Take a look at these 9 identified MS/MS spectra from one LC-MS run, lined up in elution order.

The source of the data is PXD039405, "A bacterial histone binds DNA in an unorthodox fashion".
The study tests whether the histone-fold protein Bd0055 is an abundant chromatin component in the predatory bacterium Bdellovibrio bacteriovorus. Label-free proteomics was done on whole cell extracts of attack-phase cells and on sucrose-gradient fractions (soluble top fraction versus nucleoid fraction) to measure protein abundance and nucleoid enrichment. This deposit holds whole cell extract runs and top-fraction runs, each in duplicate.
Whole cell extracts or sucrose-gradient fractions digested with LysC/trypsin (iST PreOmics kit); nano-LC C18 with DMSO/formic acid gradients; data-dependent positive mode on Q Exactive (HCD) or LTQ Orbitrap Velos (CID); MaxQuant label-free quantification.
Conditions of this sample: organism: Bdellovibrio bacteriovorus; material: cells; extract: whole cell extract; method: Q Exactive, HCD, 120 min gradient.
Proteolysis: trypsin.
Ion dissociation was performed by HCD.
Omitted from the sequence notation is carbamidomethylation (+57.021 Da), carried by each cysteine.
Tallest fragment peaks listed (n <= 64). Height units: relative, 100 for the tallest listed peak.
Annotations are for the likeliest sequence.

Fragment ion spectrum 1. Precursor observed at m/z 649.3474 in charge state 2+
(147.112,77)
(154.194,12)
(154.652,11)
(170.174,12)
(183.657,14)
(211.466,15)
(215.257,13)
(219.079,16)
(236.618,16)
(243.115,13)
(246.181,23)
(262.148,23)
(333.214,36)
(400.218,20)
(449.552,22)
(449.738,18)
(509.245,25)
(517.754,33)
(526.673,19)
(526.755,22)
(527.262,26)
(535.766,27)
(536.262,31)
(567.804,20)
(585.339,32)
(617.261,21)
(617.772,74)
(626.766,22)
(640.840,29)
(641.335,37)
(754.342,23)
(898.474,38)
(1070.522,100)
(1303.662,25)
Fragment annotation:
ion	m/z
y1 +K	147.112
y2 +V	246.181
y3 +S	333.214
y9	898.474
y9^2	449.738
y11 +GD	1070.522
y11^2	535.766
b4	400.218
b11^2	526.755
b11-H2O^2	517.754
precursor-NH3^2	640.840
y11^2 13C	536.262
Peptide matches: {"KVGDSHNGGISVK": 0.90}
PTMs: none | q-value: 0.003 | Measured neutral mass: 1296.680 Da

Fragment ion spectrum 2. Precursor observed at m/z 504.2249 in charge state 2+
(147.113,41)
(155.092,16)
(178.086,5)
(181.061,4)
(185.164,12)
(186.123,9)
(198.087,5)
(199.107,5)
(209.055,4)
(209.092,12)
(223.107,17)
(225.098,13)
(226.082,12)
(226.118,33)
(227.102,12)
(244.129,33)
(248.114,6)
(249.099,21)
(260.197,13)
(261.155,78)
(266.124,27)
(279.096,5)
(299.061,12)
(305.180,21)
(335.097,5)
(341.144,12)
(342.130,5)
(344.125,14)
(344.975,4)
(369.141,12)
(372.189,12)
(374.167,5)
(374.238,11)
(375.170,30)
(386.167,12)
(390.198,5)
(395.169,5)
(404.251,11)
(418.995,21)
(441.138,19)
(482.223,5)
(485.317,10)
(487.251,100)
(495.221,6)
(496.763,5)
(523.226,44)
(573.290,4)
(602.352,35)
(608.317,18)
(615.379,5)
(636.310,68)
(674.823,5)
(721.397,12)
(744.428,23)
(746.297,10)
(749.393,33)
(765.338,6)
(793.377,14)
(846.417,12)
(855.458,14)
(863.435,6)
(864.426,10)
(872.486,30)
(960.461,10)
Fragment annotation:
ion	m/z
y1 +K	147.113
y2 +N	261.155
y3 +E	390.198
y4 +P	487.251
y4^2	244.129
y6 +YD	765.338
y3-H2O	372.189
y6-H2O^2	374.167
b2-H2O	225.098
b2-NH3	226.082
precursor-H2O^2	495.221
internal-PEN	341.144
internal-DPE	342.130
Peptide matches: {"QNYDPENK": 0.99}
PTMs: none | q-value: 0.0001 | Measured neutral mass: 1006.435 Da

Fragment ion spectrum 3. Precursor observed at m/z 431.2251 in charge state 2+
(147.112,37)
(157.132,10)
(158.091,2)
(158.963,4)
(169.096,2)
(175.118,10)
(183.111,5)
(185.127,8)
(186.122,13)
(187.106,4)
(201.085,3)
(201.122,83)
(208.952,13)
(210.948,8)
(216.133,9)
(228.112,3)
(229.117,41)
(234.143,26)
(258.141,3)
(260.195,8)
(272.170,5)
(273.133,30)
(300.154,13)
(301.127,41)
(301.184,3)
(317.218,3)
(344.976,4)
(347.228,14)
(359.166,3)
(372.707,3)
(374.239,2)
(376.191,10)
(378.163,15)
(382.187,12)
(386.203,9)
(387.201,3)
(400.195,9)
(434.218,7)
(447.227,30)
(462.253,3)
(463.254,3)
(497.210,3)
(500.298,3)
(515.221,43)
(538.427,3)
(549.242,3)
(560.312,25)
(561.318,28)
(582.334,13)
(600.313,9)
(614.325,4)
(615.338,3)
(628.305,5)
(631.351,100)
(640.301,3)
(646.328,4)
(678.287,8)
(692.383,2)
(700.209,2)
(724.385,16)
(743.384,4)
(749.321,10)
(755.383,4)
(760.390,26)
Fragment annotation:
ion	m/z
y1 +K	147.112
y2 +S	234.143
y3 +I	347.228
y4 +D	462.253
y5 +V	561.318
y6 +Y	724.385
b2 +HY	301.127
b3 +V	400.195
b4 +D	515.221
b5 +I	628.305
y2-H2O	216.133
b3-H2O	382.187
b4-H2O	497.210
a2	273.133
a5	600.313
internal-YVD	378.163
Peptide matches: {"HYVDISK": 0.99}
PTMs: none | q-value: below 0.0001 | Measured neutral mass: 860.436 Da
Further peaks fit a co-eluting peptide: VEALANSR/2 at m/z 430.23, with y1 175.118, b2 229.117, b3 300.154, y3 376.191, y4 447.227, y5 560.312, y6 631.351, y7 760.390

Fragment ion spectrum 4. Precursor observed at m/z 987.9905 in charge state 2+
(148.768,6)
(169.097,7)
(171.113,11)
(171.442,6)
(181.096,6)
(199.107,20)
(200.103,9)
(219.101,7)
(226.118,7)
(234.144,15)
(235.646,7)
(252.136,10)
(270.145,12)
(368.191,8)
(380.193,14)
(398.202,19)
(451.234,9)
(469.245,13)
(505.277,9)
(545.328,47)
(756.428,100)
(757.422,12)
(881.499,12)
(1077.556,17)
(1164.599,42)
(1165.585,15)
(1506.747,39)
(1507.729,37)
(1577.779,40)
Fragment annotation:
ion	m/z
y2 +SK	234.144
y5 +PTI	545.328
y7 +PN	756.428
y10 +GTY	1077.556
y11 +S	1164.599
y15	1506.747
y16 +A	1577.779
b2 +TP	199.107
b3 +A	270.145
b5 +GA	398.202
b6 +A	469.245
b2-H2O	181.096
b3-H2O	252.136
b5-H2O	380.193
b6-H2O	451.234
a2	171.113
internal-PA	169.097
internal-AGA	200.103
internal-PAG	226.118
internal-PAGAA	368.191
Peptide matches: {"TPAGAAGGDLSGTYPNPTISK": 0.90}
PTMs: none | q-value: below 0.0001 | Measured neutral mass: 1973.966 Da

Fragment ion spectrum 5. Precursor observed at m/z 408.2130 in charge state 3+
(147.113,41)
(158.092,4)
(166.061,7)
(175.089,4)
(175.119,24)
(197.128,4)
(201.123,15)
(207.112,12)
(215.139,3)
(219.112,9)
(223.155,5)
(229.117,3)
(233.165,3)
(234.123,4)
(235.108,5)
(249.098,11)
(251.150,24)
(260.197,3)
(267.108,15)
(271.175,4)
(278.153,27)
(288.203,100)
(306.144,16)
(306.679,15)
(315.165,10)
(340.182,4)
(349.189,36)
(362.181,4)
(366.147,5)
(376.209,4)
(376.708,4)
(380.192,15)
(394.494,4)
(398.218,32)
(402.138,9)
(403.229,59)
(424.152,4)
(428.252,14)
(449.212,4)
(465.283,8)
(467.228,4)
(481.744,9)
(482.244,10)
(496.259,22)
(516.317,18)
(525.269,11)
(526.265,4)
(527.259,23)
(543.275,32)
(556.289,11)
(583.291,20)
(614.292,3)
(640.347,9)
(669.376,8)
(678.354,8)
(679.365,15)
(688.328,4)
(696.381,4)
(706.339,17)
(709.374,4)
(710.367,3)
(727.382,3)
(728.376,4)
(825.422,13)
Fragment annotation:
ion	m/z
y1 +K	147.113
y2 +M	278.153
y3 +A	349.189
y4 +F	496.259
y5 +S	583.291
y6 +I	696.381
y7 +E	825.422
y8^2 +H	481.744
b3 +FLH	398.218
b4 +E	527.259
b5 +I	640.347
b6 +S	727.382
y6-H2O	678.354
y6-NH3^2	340.182
b6-H2O	709.374
a2	233.165
internal-SFA	306.144
internal-LHE-H2O	362.181
internal-LHE	380.192
internal-HEIS	467.228
y8^2 13C	482.244
Peptide matches: {"FLHEISFAMK": 0.99}
PTMs: none | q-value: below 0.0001 | Measured neutral mass: 1221.617 Da
Further peaks fit a co-eluting peptide: KGELDYLDLR/3 at m/z 407.89, with y1 175.119, y2 288.203, b3 315.165, y3 403.229, b4 428.252, y4 516.317, b5 543.275, b6 706.339

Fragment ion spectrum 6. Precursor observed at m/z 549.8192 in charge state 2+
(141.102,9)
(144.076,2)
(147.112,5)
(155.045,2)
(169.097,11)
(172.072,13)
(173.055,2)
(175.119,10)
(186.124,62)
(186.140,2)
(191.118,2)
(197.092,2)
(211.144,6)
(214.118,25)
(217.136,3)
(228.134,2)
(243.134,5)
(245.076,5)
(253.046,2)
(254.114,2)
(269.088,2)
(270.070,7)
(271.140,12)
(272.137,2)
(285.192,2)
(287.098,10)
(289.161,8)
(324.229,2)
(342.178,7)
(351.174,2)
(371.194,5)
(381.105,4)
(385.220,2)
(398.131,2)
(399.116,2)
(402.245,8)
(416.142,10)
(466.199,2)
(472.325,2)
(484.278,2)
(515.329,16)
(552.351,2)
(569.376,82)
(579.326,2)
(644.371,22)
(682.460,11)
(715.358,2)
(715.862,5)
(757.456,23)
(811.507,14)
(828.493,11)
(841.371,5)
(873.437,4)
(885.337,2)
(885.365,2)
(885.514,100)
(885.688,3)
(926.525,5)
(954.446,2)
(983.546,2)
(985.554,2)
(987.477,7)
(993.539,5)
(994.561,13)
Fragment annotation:
ion	m/z
y1 +R	175.119
y3 +GG	289.161
y4 +I	402.245
y5 +I	515.329
y6 +E	644.371
y7 +I	757.456
y8 +A	828.493
y9 +G	885.514
b2 +NV	214.118
b3 +G	271.140
b4 +A	342.178
y3-NH3	272.137
y4-NH3	385.220
y10-NH3^2	484.278
b2-NH3	197.092
b3-NH3	254.114
a2	186.124
internal-VGA	228.134
internal-IE	243.134
internal-GAIE	371.194
Peptide matches: {"NVGAIEIIGGR": 0.99}
PTMs: none | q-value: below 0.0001 | Measured neutral mass: 1097.624 Da
Further peaks fit a co-eluting peptide: NGDEIPLIAR/2 at m/z 549.30, with b2 172.072, b3 287.098, b4 416.142, y4 472.325, y5 569.376, y6 682.460, y7 811.507, y8 926.525, y9 983.546

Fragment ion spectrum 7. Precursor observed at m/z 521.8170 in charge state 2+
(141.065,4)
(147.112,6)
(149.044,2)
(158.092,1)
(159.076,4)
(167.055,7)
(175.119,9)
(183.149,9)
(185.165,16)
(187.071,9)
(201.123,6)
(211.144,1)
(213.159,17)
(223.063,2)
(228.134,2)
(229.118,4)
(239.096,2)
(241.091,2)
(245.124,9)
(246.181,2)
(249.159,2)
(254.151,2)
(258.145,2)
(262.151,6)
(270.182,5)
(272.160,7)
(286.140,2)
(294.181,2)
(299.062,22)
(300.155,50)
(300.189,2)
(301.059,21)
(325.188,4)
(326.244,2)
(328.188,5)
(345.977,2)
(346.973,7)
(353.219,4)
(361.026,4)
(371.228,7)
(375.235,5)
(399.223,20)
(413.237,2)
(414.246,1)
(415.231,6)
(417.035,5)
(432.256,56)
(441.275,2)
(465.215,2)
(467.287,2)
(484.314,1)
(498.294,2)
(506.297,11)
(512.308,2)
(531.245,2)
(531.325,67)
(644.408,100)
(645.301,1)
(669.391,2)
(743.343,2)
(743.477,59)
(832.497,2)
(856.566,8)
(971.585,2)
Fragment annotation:
ion	m/z
y1 +R	175.119
y2 +S	262.151
y3 +I	375.235
y4 +G	432.256
y5 +V	531.325
y6 +L	644.408
y7 +V	743.477
y8 +I	856.566
y9 +D	971.585
b2 +AD	187.071
b3 +I	300.155
b4 +V	399.223
b5 +L	512.308
y1-NH3	158.092
y2-NH3	245.124
y4-H2O	414.246
y4-NH3	415.231
a2	159.076
a3	272.160
a4	371.228
a5	484.314
internal-IV-CO	185.165
internal-IS	201.123
internal-IV	213.159
internal-DI	229.118
internal-GIS	258.145
internal-LVG	270.182
internal-IVL	326.244
internal-DIV	328.188
Peptide matches: {"ADIVLVGISR": 0.99}
PTMs: none | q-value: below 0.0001 | Measured neutral mass: 1041.619 Da

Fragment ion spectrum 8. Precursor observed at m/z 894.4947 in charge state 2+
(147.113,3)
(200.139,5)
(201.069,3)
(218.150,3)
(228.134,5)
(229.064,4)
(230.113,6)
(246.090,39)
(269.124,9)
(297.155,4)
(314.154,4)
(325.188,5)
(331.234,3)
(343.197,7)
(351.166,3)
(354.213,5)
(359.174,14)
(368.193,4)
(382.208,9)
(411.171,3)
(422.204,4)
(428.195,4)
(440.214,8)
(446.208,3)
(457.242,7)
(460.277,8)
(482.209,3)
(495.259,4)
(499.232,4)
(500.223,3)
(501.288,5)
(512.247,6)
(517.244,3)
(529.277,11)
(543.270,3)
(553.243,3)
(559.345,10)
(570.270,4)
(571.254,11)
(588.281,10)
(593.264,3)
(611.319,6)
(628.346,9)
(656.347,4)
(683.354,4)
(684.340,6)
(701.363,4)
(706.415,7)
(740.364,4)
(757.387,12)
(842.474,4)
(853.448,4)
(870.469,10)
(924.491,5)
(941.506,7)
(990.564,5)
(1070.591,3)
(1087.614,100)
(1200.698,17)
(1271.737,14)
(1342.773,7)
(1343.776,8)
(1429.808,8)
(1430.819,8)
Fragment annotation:
ion	m/z
y1 +K	147.113
y2 +A	218.150
y3 +L	331.234
y4 +E	460.277
y5 +V	559.345
y6 +F	706.415
y9 +GNL	990.564
y10 +P	1087.614
y11 +L	1200.698
y12 +A	1271.737
y13 +A	1342.773
y14 +S	1429.808
b2 +MN	246.090
b3 +L	359.174
b4 +S	446.208
b5 +A	517.244
b6 +A	588.281
b7 +L	701.363
y2-H2O	200.139
y10-NH3	1070.591
b2-NH3	229.064
b4-H2O	428.195
b5-H2O	499.232
b6-H2O	570.270
b6-NH3	571.254
b7-H2O	683.354
b7-NH3	684.340
internal-NL	228.134
internal-SAA	230.113
internal-PGN	269.124
internal-LSAA	343.197
internal-LPGN	382.208
internal-PGNLF	529.277
internal-PGNLFV	628.346
y13 13C	1343.776
y14 13C	1430.819
Peptide matches: {"MNLSAALPGNLFVELAK": 0.90}
PTMs: none | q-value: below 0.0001 | Measured neutral mass: 1786.975 Da

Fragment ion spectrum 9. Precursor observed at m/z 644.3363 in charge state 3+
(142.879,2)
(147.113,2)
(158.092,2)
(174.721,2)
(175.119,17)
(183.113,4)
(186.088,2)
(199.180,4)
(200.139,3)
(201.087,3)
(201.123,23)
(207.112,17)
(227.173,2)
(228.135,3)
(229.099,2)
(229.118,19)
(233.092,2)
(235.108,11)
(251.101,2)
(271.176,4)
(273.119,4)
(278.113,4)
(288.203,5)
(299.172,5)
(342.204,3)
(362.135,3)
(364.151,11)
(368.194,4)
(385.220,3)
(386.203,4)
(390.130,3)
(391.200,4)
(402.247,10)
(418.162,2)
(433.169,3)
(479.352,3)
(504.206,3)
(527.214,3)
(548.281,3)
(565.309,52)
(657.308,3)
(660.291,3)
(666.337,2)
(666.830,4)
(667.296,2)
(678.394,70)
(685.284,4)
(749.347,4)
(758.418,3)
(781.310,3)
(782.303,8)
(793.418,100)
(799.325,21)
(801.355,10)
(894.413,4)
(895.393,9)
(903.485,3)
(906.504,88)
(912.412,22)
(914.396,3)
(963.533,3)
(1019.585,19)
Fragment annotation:
ion	m/z
y1 +R	175.119
y2 +L	288.203
y3 +N	402.247
y4 +Y	565.309
y5 +I	678.394
y6 +D	793.418
y7 +L	906.504
y8 +L	1019.585
b2 +YA	235.108
b3 +E	364.151
b4 +Y	527.214
b6 +SA	685.284
b7 +N	799.325
b8 +L	912.412
y1-NH3	158.092
y2-NH3	271.176
y3-NH3	385.220
y4-NH3	548.281
b7-H2O	781.310
b7-NH3	782.303
a2	207.112
internal-AN	186.088
internal-NL-CO	200.139
internal-AE	201.087
internal-LD-CO	201.123
internal-NL	228.135
internal-LD	229.118
internal-YS-H2O	233.092
internal-YS	251.101
internal-SAN	273.119
internal-YN	278.113
internal-ANL	299.172
internal-LLD	342.204
internal-SANL	386.203
internal-IYN	391.200
Peptide matches: {"YAEYSANLLLDIYNLR": 0.99}
PTMs: none | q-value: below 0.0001 | Measured neutral mass: 1929.987 Da